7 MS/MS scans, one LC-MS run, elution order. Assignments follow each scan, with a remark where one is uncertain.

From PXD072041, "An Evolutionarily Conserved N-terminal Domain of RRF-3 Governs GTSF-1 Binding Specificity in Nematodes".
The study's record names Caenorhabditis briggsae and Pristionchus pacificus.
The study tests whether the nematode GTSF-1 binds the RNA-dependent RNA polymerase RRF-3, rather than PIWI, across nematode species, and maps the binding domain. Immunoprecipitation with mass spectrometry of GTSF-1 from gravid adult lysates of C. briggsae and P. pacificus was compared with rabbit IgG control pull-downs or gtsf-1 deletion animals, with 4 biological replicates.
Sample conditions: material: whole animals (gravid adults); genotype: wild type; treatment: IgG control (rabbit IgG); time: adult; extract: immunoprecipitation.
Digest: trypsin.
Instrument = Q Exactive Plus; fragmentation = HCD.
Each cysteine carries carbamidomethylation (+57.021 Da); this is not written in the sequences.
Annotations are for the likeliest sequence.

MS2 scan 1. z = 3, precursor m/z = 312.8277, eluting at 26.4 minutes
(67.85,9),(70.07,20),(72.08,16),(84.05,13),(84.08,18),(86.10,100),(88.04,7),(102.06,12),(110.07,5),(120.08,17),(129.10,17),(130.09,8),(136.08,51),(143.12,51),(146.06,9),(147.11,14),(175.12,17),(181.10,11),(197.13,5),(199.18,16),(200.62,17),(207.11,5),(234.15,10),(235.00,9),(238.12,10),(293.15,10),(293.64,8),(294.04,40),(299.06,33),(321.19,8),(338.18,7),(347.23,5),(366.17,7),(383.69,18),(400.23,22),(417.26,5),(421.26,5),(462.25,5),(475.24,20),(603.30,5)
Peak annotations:
175.12,y1
338.18,y2
475.24,y3
238.12,y3^2
603.30,y4
383.69,y5^2
293.64,y4-17^2
143.12,a2
84.05,immonium Q-17
86.10,immonium L/I
110.07,immonium H
136.08,immonium Y
Candidates, best first:
1. GLYQHYR (prob. 90%)
Theoretical neutral mass: 935.4613 Da
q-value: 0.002
Observed mass: 935.461 Da

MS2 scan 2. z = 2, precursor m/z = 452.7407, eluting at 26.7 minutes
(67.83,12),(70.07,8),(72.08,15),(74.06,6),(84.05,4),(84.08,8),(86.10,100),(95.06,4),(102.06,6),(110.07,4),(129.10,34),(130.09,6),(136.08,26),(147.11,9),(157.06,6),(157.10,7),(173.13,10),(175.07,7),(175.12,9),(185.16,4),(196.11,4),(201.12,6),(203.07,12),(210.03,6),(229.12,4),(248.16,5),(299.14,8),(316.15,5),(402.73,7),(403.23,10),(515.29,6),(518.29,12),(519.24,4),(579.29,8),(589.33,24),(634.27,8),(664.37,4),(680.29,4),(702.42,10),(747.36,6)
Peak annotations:
147.11,y1
248.16,y2
518.29,y5
589.33,y6
702.42,y7
203.07,b2
316.15,b3
129.10,y1-18
130.09,y1-17
175.07,a2
173.13,int(VT-28)
201.12,int(VT)
229.12,int(DI)
72.08,immonium V
74.06,immonium T
84.08,immonium K-17
86.10,immonium L/I
Candidates, best first:
1. SDIAGNVTK (prob. 90%)
Theoretical neutral mass: 903.4662 Da
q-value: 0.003
Observed mass: 903.467 Da

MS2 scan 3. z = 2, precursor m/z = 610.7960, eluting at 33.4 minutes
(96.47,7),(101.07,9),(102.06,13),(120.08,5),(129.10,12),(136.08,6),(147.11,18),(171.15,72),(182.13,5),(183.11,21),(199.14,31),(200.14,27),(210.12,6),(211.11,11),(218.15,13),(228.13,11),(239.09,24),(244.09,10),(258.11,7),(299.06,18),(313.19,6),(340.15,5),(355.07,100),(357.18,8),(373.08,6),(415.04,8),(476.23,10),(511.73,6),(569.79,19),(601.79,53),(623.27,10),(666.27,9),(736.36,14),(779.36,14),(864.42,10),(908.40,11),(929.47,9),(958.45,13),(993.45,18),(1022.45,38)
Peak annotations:
147.11,y1
218.15,y2
476.23,y4
623.27,y5
736.36,y6
864.42,y7
993.45,y8
228.13,b2
357.18,b3
129.10,y1-18
210.12,b2-18
211.11,b2-17
340.15,b3-17
101.07,a1
200.14,a2
601.79,prec-18^2
102.06,immonium E
Candidates, best first:
1. QVEQLM[+15.9949]EEAK (prob. 90%)
Theoretical neutral mass: 1219.5755 Da
Observed mass: 1219.577 Da

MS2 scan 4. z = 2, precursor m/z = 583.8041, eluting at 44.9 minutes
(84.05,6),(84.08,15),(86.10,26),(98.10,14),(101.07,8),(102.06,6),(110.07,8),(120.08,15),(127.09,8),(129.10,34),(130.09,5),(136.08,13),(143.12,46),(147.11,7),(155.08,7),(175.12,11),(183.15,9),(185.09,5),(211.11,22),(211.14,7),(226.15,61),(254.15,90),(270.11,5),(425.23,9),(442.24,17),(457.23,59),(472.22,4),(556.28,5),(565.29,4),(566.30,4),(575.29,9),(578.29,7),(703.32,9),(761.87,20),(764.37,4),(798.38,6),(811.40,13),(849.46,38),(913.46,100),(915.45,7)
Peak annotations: none
Candidates, best first: unidentified
Observed mass: 1165.594 Da

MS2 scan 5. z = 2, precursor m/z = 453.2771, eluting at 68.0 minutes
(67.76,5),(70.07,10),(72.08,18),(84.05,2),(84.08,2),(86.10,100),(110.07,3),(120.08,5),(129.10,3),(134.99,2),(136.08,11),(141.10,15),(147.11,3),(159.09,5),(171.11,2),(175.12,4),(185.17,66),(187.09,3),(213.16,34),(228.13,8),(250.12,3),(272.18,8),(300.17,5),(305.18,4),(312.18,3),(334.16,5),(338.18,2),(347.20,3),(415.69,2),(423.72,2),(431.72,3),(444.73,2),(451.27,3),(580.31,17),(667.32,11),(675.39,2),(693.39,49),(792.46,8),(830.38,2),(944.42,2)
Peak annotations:
147.11,y1
305.18,y3
580.31,y6
693.39,y7
347.20,y7^2
792.46,y8
213.16,b2
129.10,y1-18
675.39,y7-18
185.17,a2
171.11,int(IG)
72.08,immonium V
84.08,immonium K-17
86.10,immonium L/I
120.08,immonium F
Candidates, best first:
1. IVIGAFGTK (prob. 85%)
Theoretical neutral mass: 904.5382 Da
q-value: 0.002
Observed mass: 904.540 Da

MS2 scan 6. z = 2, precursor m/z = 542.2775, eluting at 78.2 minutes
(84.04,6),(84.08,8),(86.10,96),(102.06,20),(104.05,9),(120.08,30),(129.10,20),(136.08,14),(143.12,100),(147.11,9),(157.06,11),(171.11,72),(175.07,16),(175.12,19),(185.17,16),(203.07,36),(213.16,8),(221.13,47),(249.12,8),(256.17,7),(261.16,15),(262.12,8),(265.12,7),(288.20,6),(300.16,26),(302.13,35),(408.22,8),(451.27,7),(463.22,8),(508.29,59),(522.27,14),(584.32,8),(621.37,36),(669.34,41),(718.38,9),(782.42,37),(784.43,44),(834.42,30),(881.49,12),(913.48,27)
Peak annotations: none
Candidates, best first: not identified
Observed mass: 1082.540 Da

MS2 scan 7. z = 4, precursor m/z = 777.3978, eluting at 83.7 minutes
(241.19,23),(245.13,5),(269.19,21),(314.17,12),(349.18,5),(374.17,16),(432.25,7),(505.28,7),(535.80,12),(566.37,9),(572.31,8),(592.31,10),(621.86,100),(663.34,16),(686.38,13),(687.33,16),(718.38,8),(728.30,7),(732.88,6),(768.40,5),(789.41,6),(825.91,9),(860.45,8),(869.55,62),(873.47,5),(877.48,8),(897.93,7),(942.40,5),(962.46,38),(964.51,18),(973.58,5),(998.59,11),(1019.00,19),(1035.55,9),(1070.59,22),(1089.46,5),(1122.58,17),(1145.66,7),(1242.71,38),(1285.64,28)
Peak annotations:
718.38,y6
789.41,y7
860.45,y8
1070.59,y10
535.80,y10^2
732.88,b13^2
825.91,b15^2
897.93,b17^2
962.46,b18^2
1019.00,b19^2
314.17,int(DVV)
374.17,int(PFE)
Candidates, best first:
1. TRPGDRPEEDVVIADSGELPLAAPFETPK (prob. 90%)
Theoretical neutral mass: 3105.5619 Da
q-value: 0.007
Observed mass: 3105.562 Da